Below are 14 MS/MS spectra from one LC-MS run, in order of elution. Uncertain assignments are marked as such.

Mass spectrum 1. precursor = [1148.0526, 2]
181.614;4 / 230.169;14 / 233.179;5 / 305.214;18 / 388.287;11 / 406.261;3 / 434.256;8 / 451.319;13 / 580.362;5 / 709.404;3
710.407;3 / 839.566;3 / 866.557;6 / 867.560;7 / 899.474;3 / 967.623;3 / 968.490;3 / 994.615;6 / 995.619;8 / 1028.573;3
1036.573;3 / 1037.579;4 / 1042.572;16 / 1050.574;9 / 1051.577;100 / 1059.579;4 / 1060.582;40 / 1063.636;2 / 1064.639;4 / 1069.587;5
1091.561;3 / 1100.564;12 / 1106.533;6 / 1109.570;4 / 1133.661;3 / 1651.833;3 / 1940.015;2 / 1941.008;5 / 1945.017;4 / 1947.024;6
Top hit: [TMTpro]-EK[TMTpro]QS[Phospho]S[Phospho]EEEEK[TMTpro] (confidence 90%)
Chemical formula: C72[13C]21H156N16[15N]6O39P2
Share of listed intensity explained: 18%
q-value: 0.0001
Annotated peaks: cleaved tag (305.214); a1 (406.261); b1 (434.256); y1 (451.319); y2 (580.362); y3 (709.404); b2 (866.557); b3 (994.615); b4-98 (1063.636)

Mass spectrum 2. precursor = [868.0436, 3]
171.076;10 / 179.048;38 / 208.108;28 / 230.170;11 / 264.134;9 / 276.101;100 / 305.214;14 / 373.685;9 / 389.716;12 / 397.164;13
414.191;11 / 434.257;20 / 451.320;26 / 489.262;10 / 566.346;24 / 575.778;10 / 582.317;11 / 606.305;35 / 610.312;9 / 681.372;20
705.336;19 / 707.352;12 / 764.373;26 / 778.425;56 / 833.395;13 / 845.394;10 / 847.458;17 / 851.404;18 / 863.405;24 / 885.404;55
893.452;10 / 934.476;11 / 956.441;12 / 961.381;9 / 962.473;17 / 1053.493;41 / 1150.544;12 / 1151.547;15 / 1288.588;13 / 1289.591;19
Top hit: [TMTpro]-S[Phospho]DTDTGVC[Carbamidomethyl]SGTDEDPDDK[TMTpro] (confidence 50%); or [TMTpro]-SDT[Phospho]DTGVC[Carbamidomethyl]SGTDEDPDDK[TMTpro] (confidence 30%); or [TMTpro]-SDTDT[Phospho]GVC[Carbamidomethyl]SGTDEDPDDK[TMTpro] (confidence 10%)
Same sequence; the site is what is uncertain.
Annotated peaks under the best match: cleaved tag (305.214); y4^2 (389.716); y1 (451.320); b2-98 (489.262); y2 (566.346); y3 (681.372); b4-98 (705.336); y4 (778.425); b6-98 (863.405); y5 (893.452); b6 (961.381); b7-98 (962.473)

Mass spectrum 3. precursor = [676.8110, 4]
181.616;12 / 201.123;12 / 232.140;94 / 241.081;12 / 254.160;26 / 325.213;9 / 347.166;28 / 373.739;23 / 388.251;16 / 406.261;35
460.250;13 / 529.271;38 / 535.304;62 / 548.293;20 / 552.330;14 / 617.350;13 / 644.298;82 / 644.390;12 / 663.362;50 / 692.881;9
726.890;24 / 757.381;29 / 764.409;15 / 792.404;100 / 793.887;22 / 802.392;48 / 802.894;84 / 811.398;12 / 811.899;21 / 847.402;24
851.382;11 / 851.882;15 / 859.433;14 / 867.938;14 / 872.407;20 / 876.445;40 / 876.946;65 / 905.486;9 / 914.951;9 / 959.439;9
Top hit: [TMTpro]-TEQELPRPQS[Phospho]PSDLDS[Phospho]LDGR (confidence 98%)
Chemical formula: C100[13C]7H177N29[15N]2O46P2
Share of listed intensity explained: 66%
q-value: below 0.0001
Annotated peaks: y2 (232.140); internal PR (254.160); y3 (347.166); b1 (406.261); y4 (460.250); y5-98 (529.271); b2 (535.304); y6-98 (644.298); b3 (663.362); b10-98^2 (726.890); y7-98 (757.381); a4 (764.409); b4 (792.404); y15-98^2 (851.382); y15-98^2 iso1 (851.882); y8-98 (872.407); b13-98^2 (876.445); b13-98^2 iso1 (876.946); b5 (905.486); y9-98 (959.439)

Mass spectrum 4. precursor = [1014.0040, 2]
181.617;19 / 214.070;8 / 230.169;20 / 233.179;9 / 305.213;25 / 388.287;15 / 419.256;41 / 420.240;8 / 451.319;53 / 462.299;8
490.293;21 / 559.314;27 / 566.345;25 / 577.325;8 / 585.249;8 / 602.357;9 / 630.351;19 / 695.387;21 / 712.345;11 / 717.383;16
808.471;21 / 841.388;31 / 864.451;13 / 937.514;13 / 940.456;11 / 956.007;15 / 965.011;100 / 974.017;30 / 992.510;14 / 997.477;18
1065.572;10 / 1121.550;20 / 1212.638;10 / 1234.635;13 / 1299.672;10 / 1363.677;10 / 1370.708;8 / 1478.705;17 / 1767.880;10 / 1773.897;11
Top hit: [TMTpro]-NAS[Phospho]ASFQELEDK[TMTpro] (confidence 95%)
Chemical formula: C72[13C]14H138N17[15N]4O32P
Share of listed intensity explained: 68%
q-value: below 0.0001
Annotated peaks: cleaved tag (305.213); b1 (419.256); y1 (451.319); a2 (462.299); b2 (490.293); b3-98 (559.314); y2 (566.345); b4-98 (630.351); y3 (695.387); b5-98 (717.383); y4 (808.471); b6-98 (864.451); y5 (937.514); precursor-98^2 (965.011); b7-98 (992.510); y6 (1065.572); b8-98 (1121.550); y7 (1212.638); b9-98 (1234.635); y8 (1299.672); b10-98 (1363.677); y9 (1370.708); b11-98 (1478.705)

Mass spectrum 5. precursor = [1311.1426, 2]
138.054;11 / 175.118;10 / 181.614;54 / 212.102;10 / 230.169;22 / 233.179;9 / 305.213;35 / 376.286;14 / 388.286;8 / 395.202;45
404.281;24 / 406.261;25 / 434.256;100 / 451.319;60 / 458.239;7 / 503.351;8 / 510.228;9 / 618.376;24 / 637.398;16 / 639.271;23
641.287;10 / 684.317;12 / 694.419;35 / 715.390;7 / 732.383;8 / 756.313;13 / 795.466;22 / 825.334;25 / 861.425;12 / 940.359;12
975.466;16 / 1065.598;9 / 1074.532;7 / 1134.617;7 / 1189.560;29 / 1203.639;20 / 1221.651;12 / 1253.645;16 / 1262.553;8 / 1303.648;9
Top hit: [TMTpro]-EPNSENVDISS[Phospho]GGGVTGWK[TMTpro] (confidence 85%); or [TMTpro]-EPNSENVDIS[Phospho]SGGGVTGWK[TMTpro] (confidence 15%)
Same sequence; the site is what is uncertain.
Chemical formula: C97[13C]14H176N25[15N]4O41P
Share of listed intensity explained: 51%
Annotated peaks under the best match: internal PN (212.102); cleaved tag (305.213); a1 (406.261); b1 (434.256); y1 (451.319); y2 (637.398); internal PNSENV (641.287); y3 (694.419); b4 (732.383); y4 (795.466); b5 (861.425); b6 (975.466); y8 (1065.598); b7 (1074.532); y9-98 (1134.617); b8 (1189.560); y10-98 (1221.651)

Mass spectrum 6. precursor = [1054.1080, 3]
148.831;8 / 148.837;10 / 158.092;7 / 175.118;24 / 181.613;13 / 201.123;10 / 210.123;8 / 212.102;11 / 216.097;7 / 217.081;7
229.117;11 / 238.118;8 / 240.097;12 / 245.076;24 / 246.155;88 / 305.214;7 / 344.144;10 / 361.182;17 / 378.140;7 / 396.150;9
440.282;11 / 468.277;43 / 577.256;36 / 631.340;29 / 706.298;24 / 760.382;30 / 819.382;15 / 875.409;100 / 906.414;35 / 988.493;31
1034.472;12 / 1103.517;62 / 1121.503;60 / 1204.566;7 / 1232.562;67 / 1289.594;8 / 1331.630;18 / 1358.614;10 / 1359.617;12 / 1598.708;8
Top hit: [TMTpro]-YYEDLDEVSSTS[Phospho]S[Phospho]VSQSLESEDAR (confidence 25%); or [TMTpro]-YYEDLDEVSS[Phospho]TSS[Phospho]VSQSLESEDAR (confidence 20%); or [TMTpro]-YYEDLDEVS[Phospho]STSS[Phospho]VSQSLESEDAR (confidence 15%); or [TMTpro]-YYEDLDEVSST[Phospho]SS[Phospho]VSQSLESEDAR (confidence 10%)
Same sequence; the site is what is uncertain.
Annotated peaks under the best match: y1-17 (158.092); y1 (175.118); internal SL (201.123); internal SQ (216.097); internal ES (217.081); internal DL (229.117); internal ED (245.076); y2 (246.155); cleaved tag (305.214); internal DLD (344.144); y3 (361.182); a1 (440.282); b1 (468.277); y5 (577.256); b2 (631.340); y6 (706.298); b3 (760.382); y7 (819.382); b4 (875.409); y8 (906.414); b5 (988.493); y9 (1034.472); b6 (1103.517); y10 (1121.503); a7 (1204.566); b7 (1232.562); y12-98 (1289.594); b8 (1331.630)

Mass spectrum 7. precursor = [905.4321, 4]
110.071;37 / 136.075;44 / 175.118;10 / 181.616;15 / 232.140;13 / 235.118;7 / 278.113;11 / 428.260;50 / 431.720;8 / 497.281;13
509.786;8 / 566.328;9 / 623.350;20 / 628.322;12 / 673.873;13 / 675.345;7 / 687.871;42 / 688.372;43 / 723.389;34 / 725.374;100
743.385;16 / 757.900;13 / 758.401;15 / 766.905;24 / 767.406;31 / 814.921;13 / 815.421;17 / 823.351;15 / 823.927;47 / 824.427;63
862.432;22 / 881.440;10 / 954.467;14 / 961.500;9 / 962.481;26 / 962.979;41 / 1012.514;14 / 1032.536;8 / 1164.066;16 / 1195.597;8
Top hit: [TMTpro]-ERPISMINEASNYNVTSDYAVHPMS[Phospho]PVGR (confidence 99%)
Chemical formula: C146[13C]7H242N41[15N]2O52PS2
Share of listed intensity explained: 89%
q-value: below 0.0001
Annotated peaks: immonium H (110.071); immonium Y (136.075); y1 (175.118); y2 (232.140); internal HP (235.118); internal NY (278.113); y4 (428.260); y8-98^2 (431.720); y5-98 (497.281); b6^2 (509.786); b7^2 (566.328); b8^2 (623.350); y6-98 (628.322); b9^2 (687.871); b9^2 iso1 (688.372); b10^2 (723.389); y7-98 (725.374); b11-18^2 (757.900); b11-18^2 iso1 (758.401); b11^2 (766.905); b11^2 iso1 (767.406); b12-18^2 (814.921); b12-17^2 (815.421); y7 (823.351); b12^2 (823.927); b12^2 iso1 (824.427); y8-98 (862.432); y9-98 (961.500); b14^2 (962.481); b14^2 iso1 (962.979); y10-98 (1032.536); y11-98 (1195.597)

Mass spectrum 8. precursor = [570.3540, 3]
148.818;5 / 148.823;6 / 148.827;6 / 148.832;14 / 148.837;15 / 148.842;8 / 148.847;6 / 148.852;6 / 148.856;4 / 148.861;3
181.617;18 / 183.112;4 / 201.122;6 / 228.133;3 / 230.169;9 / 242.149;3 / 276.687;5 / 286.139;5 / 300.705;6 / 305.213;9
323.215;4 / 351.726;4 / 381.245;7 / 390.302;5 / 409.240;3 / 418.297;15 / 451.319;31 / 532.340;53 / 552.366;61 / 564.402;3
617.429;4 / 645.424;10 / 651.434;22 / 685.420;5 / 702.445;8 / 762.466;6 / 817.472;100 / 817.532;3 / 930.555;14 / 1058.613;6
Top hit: [TMTpro]-LNIGDLQVTK[TMTpro] (confidence 99%)
Chemical formula: C64[13C]14H135N15[15N]4O22
Share of listed intensity explained: 75%
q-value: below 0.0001
Annotated peaks: internal VT-18 (183.112); internal VT (201.122); internal NI (228.133); internal LQ (242.149); y2^2 (276.687); internal IGD (286.139); cleaved tag (305.213); y4-18^2 (381.245); a1 (390.302); b1 (418.297); y1 (451.319); b2 (532.340); y2 (552.366); a3 (617.429); b3 (645.424); y3 (651.434); b4-17 (685.420); b4 (702.445); y4-17 (762.466); b5 (817.472); b6 (930.555); b7 (1058.613)

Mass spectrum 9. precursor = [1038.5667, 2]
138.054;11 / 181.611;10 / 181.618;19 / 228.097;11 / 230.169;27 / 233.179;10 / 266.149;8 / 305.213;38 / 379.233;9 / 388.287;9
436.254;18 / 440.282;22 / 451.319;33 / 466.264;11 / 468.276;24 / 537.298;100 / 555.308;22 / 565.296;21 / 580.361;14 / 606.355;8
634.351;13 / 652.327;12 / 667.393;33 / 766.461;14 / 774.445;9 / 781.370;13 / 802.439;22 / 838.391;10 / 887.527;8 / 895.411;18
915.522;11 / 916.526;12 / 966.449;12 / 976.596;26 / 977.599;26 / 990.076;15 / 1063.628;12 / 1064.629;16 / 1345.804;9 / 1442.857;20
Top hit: [TMTpro]-YS[Phospho]PPAISPLVSEK[TMTpro] (confidence 99%)
Chemical formula: C80[13C]14H153N16[15N]4O29P
Share of listed intensity explained: 60%
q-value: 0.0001
Annotated peaks: internal PPA (266.149); cleaved tag (305.213); internal PPAI (379.233); a1 (440.282); y1 (451.319); internal PPAIS (466.264); b1 (468.276); b2-98 (537.298); y2 (580.361); b3-98 (634.351); y3 (667.393); y4 (766.461); b5-98 (802.439); b6-98 (915.522); b6-98 iso1 (916.526); y6 (976.596); y6 iso1 (977.599); y7 (1063.628); y7 iso1 (1064.629)

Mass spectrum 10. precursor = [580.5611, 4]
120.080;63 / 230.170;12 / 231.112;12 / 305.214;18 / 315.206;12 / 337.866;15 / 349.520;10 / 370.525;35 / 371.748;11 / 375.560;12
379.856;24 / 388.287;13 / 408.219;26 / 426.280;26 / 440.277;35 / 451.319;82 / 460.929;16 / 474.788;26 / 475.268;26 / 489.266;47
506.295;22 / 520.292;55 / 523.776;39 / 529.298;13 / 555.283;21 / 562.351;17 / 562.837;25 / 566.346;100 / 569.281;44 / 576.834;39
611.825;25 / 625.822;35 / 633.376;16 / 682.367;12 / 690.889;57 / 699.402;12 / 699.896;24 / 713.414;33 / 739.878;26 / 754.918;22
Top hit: [TMTpro]-RVS[Phospho]LHC[Carbamidomethyl]LLDQFDK[TMTpro] (confidence 99%)
Chemical formula: C87[13C]14H166N23[15N]4O30PS
Share of listed intensity explained: 63%
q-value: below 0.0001
Annotated peaks: immonium F (120.080); cleaved tag (305.214); b3-98^2 (315.206); b4-98^2 (371.748); b6^3 (379.856); b5-98^2 (440.277); y1 (451.319); b5^2 (489.266); b6-98^2 (520.292); y2 (566.346); b6^2 (569.281); b7-98^2 (576.834); b7^2 (625.822); b8-98^2 (633.376); b8^2 (682.367); b9-98^2 (690.889); y3 (713.414); b9^2 (739.878); b10-98^2 (754.918)

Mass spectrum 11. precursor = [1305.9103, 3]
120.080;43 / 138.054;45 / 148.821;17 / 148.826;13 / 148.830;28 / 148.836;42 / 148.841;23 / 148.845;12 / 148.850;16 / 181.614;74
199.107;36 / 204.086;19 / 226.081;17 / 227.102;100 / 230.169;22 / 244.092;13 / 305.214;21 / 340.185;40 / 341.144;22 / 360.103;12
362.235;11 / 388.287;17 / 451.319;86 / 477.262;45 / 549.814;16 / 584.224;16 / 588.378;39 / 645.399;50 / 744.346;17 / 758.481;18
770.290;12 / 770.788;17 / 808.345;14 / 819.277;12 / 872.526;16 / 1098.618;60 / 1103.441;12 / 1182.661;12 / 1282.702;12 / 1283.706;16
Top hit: [TMTpro]-GDM[Oxidation]S[Phospho]DEDDENEFFDAPEIITM[Oxidation]PENLGHK[TMTpro] (confidence 90%)
Chemical formula: C151[13C]14H250N35[15N]4O64PS2
Share of listed intensity explained: 47%
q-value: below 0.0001
Annotated peaks: immonium F (120.080); cleaved tag (305.214); internal PEI (340.185); internal PEN (341.144); internal DED (360.103); b1 (362.235); y1 (451.319); b2 (477.262); y7^2 (549.814); y2 (588.378); y3 (645.399); y4 (758.481); b5-98 (808.345); y5 (872.526); y7 (1098.618); y9-64 (1282.702); y9-64 iso1 (1283.706)

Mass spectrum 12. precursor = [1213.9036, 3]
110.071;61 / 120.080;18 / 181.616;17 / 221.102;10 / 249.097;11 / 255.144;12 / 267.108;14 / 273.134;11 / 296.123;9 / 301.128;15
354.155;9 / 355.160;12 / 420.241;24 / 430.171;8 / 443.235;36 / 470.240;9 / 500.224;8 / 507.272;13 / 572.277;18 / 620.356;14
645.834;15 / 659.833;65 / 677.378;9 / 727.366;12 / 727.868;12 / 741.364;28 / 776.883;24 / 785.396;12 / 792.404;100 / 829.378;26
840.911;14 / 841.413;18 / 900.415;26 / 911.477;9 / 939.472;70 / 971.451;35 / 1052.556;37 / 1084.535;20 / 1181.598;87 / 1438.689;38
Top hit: [TMTpro]-DSLGDFIEHYAQLGPSS[Phospho]PEQLAAGAEEGGGPR (confidence 85%); or [TMTpro]-DSLGDFIEHYAQLGPS[Phospho]SPEQLAAGAEEGGGPR (confidence 15%)
Same sequence; the site is what is uncertain.
Chemical formula: C148[13C]7H237N40[15N]2O57P
Share of listed intensity explained: 89%
Annotated peaks under the best match: immonium H (110.071); immonium F (120.080); internal EH-18 (249.097); y2-17 (255.144); internal EH (267.108); internal HY-28 (273.134); internal HY (301.128); internal PEQ (355.160); b1 (420.241); internal EHY (430.171); y5 (443.235); internal HYAQ (500.224); b2 (507.272); y6 (572.277); b3 (620.356); b9^2 (659.833); b4 (677.378); b10^2 (741.364); b11^2 (776.883); b5 (792.404); y9 (829.378); b12^2 (840.911); b12^2 iso1 (841.413); y10 (900.415); a6 (911.477); b6 (939.472); y11 (971.451); b7 (1052.556); y12 (1084.535); b8 (1181.598); y15 (1438.689)

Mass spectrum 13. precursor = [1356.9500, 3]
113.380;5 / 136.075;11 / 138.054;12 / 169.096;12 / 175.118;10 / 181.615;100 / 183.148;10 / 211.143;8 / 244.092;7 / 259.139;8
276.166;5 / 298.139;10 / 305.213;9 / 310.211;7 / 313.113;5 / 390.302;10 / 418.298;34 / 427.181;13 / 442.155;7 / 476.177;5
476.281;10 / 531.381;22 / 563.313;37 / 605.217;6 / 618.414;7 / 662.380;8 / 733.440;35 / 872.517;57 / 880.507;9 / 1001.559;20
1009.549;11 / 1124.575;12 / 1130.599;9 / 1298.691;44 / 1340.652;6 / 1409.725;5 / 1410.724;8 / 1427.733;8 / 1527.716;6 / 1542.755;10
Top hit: [TMTpro]-LISDFEDTDGEGGAYT[Phospho]DNELDEPAEEPLVSSITR (confidence 55%); or [TMTpro]-LISDFEDTDGEGGAY[Phospho]TDNELDEPAEEPLVSSITR (confidence 35%); or [TMTpro]-LISDFEDT[Phospho]DGEGGAYTDNELDEPAEEPLVSSITR (confidence 10%)
Same sequence; the site is what is uncertain.
Annotated peaks under the best match: immonium Y (136.075); internal PA (169.096); y1 (175.118); internal PL-28 (183.148); internal PL (211.143); internal NE (244.092); y2-17 (259.139); y2 (276.166); internal EPA (298.139); cleaved tag (305.213); internal PLV (310.211); a1 (390.302); b1 (418.298); internal EPAE (427.181); y4 (476.281); b2 (531.381); y5 (563.313); b3 (618.414); y6 (662.380); b4 (733.440); y8 (872.517); b5 (880.507); y9 (1001.559); b6 (1009.549); b7 (1124.575); y10 (1130.599); y12 (1298.691); b9 (1340.652); y13-18 (1409.725); y13-18 iso1 (1410.724); y13 (1427.733); y14 (1542.755)

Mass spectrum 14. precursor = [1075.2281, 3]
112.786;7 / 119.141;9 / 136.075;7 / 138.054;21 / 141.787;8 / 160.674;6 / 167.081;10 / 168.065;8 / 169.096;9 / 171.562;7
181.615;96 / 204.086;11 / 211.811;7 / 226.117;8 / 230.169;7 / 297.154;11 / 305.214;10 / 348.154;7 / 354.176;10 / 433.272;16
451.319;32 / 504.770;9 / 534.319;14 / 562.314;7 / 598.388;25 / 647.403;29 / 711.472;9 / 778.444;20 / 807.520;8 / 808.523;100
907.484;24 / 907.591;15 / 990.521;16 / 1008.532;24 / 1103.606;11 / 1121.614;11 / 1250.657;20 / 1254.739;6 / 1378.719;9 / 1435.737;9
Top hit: [TMTpro]-QTIMETLEQGPAQAS[Phospho]PSYVPLFK[TMTpro] (confidence 98%)
Chemical formula: C130[13C]14H230N29[15N]4O45PS
Share of listed intensity explained: 67%
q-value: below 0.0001
Annotated peaks: immonium Y (136.075); internal PA (169.096); internal GPA (226.117); internal PAQ (297.154); cleaved tag (305.214); internal PSY (348.154); internal QGPA (354.176); b1 (433.272); y1 (451.319); b2 (534.319); y2 (598.388); b3 (647.403); y3 (711.472); b4 (778.444); y4 (808.523); b5 (907.484); y5 (907.591); b6-18 (990.521); b6 (1008.532); b7-18 (1103.606); b7 (1121.614); b8 (1250.657); y8 (1254.739); b9 (1378.719); b10 (1435.737)

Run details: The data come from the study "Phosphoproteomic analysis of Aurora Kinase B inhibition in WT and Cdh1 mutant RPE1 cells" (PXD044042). Source species: Homo sapiens. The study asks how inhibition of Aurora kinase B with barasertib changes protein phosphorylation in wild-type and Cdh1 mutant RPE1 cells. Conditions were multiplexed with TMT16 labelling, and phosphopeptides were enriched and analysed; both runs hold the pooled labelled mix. Experimental condition: strain: RPE1; material: cells; tmt mix: wild type and Cdh1 mutant, barasertib and untreated. The digesting enzyme was trypsin. The fragmentation method was HCD, and the measurements were made on Orbitrap Eclipse.